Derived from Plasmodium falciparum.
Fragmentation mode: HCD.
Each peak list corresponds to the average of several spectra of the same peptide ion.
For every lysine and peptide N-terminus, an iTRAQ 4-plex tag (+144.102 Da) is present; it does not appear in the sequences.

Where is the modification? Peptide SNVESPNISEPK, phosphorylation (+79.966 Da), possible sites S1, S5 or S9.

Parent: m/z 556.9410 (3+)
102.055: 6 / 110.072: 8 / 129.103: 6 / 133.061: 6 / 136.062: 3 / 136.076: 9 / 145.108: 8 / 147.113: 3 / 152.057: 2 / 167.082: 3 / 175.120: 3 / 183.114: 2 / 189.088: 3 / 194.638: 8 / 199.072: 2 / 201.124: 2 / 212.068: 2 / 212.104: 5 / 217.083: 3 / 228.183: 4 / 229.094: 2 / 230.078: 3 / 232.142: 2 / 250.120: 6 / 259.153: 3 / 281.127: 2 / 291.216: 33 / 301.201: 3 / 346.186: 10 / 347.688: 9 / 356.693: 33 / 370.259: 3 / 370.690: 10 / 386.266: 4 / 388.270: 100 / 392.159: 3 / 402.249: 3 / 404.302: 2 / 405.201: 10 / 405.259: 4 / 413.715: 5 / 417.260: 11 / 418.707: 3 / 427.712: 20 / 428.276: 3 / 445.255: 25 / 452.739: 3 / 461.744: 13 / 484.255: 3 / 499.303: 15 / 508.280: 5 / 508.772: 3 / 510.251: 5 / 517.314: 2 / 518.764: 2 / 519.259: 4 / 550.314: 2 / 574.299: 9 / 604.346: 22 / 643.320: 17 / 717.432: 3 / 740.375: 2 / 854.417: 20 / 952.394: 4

Modification at S5 explains b2 at 346.186, b3 at 445.255 and b4 at 574.299; modification at S1 does not. Ion evidence (y4 at 604.346, y5 at 717.432 and b7 at 952.394) fits S5, not S9. With the modification at S5, the peptide reads SNVES[+79.9663]PNISEPK.

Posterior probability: 0.99
Peak labels: 102.06 imm. E | 145.11 tag ion | 183.11 internal IS-18 | 189.09 internal SE-28 | 194.64 y2^2+ | 199.07 internal SE-18 | 201.12 internal IS | 212.10 internal PN | 217.08 internal SE | 232.14 b1 | 291.22 y1 | 346.19 b2 | 370.26 y2-18 | 388.27 y2 | 417.26 a3 | 445.26 b3 | 499.30 y3-18 | 517.31 y3 | 574.30 b4 | 604.35 y4 | 643.32 b5-98 | 717.43 y5 | 740.38 b6-98 | 854.42 b7-98 | 952.39 b7